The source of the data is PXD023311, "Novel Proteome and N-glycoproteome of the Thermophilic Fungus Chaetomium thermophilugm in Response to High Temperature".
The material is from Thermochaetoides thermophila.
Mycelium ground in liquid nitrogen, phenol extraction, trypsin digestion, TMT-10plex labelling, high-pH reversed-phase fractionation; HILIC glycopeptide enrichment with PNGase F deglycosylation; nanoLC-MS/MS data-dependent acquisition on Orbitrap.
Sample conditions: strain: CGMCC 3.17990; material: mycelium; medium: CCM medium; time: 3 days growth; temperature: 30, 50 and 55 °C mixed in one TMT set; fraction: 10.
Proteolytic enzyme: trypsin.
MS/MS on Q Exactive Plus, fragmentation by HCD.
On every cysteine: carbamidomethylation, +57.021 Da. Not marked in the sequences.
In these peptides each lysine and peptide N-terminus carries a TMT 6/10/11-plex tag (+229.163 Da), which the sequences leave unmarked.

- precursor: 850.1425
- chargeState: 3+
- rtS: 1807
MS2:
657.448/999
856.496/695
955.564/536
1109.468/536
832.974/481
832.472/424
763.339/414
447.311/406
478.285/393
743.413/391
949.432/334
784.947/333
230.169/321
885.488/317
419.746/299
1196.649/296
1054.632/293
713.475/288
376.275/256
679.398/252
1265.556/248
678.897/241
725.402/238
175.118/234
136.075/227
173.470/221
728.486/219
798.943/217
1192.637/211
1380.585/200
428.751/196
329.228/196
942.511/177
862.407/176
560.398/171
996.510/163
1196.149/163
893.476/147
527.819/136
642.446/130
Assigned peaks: 175.118 -> y1; 996.510 -> y8; 1192.637 -> y10; 832.472 -> y13++; 885.488 -> b6; 942.511 -> b7; 678.897 -> b9++; 136.075 -> Y immonium; 230.169 -> cleaved tag; 679.398 -> b9++ iso1; 832.974 -> y13++ iso1
Candidate: DLALQDGGKPVLIEAMTYR
Estimated probability: 0.90
Competing matches: none found
PTMs: only the fixed ones | Molecular formula: C108[13C]8H192N26[15N]2O33S | Precursor mass error: -3.1 ppm | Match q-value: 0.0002 | From protein: 2-oxoisovalerate dehydrogenase subunit alpha (CTHT_0043530, G0S8V2) | Location: 326-344 | Protein's organism: Chaetomium thermophilum